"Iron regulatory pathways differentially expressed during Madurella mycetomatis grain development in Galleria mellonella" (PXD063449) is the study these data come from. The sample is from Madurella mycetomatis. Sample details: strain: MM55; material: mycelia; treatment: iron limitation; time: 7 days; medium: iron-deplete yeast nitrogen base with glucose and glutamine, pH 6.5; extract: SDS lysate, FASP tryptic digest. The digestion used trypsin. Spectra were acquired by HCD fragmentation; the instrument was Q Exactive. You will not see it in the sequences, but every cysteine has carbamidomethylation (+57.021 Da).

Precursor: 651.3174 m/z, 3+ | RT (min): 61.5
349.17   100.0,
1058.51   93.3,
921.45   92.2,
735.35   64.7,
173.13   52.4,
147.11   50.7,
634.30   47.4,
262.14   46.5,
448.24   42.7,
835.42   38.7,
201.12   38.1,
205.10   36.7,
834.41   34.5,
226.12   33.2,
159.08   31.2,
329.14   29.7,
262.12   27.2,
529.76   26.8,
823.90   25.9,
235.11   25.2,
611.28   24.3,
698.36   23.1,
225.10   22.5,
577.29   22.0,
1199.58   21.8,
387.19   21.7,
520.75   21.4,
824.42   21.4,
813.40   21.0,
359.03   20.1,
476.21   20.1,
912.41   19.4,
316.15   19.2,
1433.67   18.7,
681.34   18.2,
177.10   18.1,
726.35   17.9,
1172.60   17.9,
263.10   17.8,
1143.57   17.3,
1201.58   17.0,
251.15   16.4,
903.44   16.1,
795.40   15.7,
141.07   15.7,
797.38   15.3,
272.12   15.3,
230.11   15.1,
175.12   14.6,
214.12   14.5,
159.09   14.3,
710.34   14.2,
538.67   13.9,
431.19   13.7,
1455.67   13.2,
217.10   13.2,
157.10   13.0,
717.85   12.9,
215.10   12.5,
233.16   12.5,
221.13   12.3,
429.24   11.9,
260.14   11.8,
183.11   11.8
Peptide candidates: {"GTFGGVDFLHSVTGEVSDK": 0.99}
PTMs: none; Monoisotopic mass: 1950.9323 Da; Error: -1.0 ppm; Explained intensity: 69%; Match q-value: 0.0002; Precursor neutral mass: 1950.930 Da; Cleavage: one end was not made by the enzyme; Order taken from the database: G1-T2, G5-L9
Fragment ions:
147.11 y1
262.14 y2
349.17 y3
448.24 y4
577.29 y5
634.30 y6
735.35 y7
834.41 y8
921.45 y9
1058.51 y10
529.76 y10++
795.40 y15++
823.90 y16++
159.08 b2
903.44 y9-H2O
520.75 y10-H2O++
141.07 b2-H2O
1199.58 b12-H2O
157.10 int(GV)
173.13 int(VT-CO)
177.10 int(FG-CO)
183.11 int(VT-H2O)
201.12 int(VT)
205.10 int(FG)
214.12 int(GGV)
215.10 int(VD)
225.10 int(HS)
235.11 int(DF-CO)
251.15 int(LH)
262.12 int(FGG)
263.10 int(DF)
272.12 int(GVD)
316.15 int(EVS)
329.14 int(GGVD)
387.19 int(VTGE)